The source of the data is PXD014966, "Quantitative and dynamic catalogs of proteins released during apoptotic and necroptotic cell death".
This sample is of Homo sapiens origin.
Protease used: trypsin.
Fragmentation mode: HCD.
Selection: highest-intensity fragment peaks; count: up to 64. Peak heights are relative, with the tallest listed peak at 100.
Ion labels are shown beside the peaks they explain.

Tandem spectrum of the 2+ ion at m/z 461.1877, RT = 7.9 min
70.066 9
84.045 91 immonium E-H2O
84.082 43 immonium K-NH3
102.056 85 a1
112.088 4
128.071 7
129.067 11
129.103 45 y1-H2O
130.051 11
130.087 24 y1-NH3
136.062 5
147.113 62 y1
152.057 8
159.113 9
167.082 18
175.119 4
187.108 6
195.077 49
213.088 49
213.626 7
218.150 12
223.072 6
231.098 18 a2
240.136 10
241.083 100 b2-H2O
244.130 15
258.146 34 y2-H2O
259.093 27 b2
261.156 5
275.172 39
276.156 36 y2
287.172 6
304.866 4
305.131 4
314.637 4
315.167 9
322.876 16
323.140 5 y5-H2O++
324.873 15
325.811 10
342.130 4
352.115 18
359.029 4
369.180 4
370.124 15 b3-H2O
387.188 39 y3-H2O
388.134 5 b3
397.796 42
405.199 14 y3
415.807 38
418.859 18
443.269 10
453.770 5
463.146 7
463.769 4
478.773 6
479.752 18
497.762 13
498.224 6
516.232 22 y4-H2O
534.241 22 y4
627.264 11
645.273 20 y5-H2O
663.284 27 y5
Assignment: EEEEEEK, 99%
Chemical formula: C36H56N8O20 | Error: -0.3 ppm | Matched intensity: 57% | Bonds covered: 5 of 6 | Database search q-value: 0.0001